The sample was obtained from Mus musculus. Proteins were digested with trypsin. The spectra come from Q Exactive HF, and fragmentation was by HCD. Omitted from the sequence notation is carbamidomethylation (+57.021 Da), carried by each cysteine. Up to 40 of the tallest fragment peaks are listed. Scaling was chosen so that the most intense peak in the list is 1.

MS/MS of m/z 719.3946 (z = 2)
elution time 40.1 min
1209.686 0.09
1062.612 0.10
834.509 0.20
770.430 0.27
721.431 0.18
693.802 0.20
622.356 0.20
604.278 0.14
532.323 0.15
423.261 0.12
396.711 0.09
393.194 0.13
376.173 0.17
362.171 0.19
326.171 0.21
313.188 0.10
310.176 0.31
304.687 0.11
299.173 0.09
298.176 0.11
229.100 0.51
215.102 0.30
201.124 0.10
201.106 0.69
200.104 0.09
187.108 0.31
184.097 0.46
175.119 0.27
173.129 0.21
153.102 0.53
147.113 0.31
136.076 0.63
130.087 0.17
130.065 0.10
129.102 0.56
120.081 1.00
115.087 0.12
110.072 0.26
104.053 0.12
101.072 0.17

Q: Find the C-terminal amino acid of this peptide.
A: K, lysine.

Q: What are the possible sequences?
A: PMFK(+100.02)LVAQLYK
Chance of being right: 90%
Alternatives: nothing close

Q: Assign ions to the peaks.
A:
imm(Q) 101.072
imm(M) 104.053
imm(F) 120.081
y(1)-18 129.102
y(1)-17 130.087
imm(Y) 136.076
y(1) 147.113
int AQ 200.104
a(2) 201.106
b(2) 229.100
int VAQ 299.173
y(2) 310.176
int AQL 313.188
b(3) 376.173
y(3) 423.261
b(4) 604.278
y(5) 622.356
y(6) 721.431
y(7) 834.509
y(8) 1062.612
y(9) 1209.686

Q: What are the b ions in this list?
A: b2, b3 and b4.

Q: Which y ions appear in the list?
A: y1, y2, y3, y5, y6, y7, y8 and y9.

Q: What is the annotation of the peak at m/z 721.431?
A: m/z 721.431, ion y(6), the last 6 residues (VAQLYK), charge 1+.

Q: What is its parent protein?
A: Citrate synthase, mitochondrial (Cs, Q9CZU6), residues 372 to 382.